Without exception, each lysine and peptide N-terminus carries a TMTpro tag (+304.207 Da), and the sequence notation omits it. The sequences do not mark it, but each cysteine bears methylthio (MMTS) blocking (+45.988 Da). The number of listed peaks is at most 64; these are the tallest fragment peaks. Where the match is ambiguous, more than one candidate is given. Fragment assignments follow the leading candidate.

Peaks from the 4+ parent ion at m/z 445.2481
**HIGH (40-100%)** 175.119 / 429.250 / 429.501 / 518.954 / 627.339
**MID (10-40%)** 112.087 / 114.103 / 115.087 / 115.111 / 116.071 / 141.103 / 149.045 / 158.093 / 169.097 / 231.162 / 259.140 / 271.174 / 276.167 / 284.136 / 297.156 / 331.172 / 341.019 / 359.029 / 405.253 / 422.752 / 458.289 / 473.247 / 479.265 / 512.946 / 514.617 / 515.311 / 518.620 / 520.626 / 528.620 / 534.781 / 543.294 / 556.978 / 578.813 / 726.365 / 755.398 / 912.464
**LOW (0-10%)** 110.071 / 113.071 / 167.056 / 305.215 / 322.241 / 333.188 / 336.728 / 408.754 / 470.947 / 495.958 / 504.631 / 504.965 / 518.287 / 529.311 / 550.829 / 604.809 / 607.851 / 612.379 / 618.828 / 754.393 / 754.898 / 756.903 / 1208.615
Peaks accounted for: 175.119 y1; 276.167 y2; 231.162 b1^2; 422.752 b5^2; 529.311 b7^2; 158.093 y1-NH3; 259.140 y2-NH3; 473.247 y5-CH4SO; 271.174 b2-NH3^2; 612.379 b3-NH3; 429.250 prec-CH4SO^4; 112.087 immonium R-NH3; 305.215 whole tag; 429.501 prec-CH4SO^4 M+1
Potential peptides:
  RPAQSVNR[Dimethyl]GGM[Oxidation]TR (35%)
  something else (65%)
Neutral mass: 1776.963 Da

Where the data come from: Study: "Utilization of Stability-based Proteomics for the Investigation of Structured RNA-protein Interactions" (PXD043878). The sample was taken from Homo sapiens. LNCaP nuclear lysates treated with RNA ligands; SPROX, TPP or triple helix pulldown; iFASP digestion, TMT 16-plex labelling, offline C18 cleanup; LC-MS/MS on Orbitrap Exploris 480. Digestion was done with trypsin. Instrument: Orbitrap Exploris 480 (fragmentation by HCD).